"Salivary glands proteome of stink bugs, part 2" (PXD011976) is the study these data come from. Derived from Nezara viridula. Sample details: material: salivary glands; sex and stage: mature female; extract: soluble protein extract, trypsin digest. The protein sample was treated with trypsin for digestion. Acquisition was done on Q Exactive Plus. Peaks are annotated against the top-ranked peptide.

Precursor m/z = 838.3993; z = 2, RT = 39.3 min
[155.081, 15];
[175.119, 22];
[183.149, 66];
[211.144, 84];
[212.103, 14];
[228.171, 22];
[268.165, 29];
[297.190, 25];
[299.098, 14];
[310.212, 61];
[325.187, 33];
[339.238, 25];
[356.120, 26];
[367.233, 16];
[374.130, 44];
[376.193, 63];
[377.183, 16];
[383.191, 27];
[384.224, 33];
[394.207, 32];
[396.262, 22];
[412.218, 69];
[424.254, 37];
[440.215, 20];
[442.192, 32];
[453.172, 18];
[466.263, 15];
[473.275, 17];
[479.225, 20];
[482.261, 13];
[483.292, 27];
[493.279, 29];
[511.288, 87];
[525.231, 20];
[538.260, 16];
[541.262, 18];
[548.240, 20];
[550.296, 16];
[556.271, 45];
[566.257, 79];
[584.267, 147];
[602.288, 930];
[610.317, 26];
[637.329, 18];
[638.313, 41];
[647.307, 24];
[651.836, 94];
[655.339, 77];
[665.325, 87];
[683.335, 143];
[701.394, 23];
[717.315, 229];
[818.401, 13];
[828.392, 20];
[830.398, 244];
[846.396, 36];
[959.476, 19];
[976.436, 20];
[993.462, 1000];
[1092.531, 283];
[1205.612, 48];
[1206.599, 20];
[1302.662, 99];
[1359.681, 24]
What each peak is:
int GP	155.081
y1	175.119
int PL-CO	183.149
int PL	211.144
int GGP	212.103
int GPL	268.165
b4-H2O	299.098
int PLV	310.212
int GGPL	325.187
b5-H2O	356.120
int GPLV	367.233
b5	374.130
y3	376.193
b6-H2O	453.172
int PLVY	473.275
y9-NH3^2	538.260
a7	556.271
b7-H2O	566.257
b7	584.267
y5	602.288
y11^2	651.836
a8	655.339
b8-H2O	665.325
b8	683.335
y6	717.315
a9	818.401
b9-H2O	828.392
y7	830.398
b9	846.396
b10	959.476
y8-NH3	976.436
y8	993.462
y9	1092.531
y10	1205.612
y11	1302.662
y12	1359.681
Potential peptides:
- GDSGGPLVYLDPESNR [99%]
Monoisotopic mass: 1674.7849 Da
Precursor error: -0.5 ppm
Bonds covered: 10 of 15
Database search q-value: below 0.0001
Neutral mass: 1674.784 Da
Order not shown by the fragments: G1-G4, P12-E13, S14-N15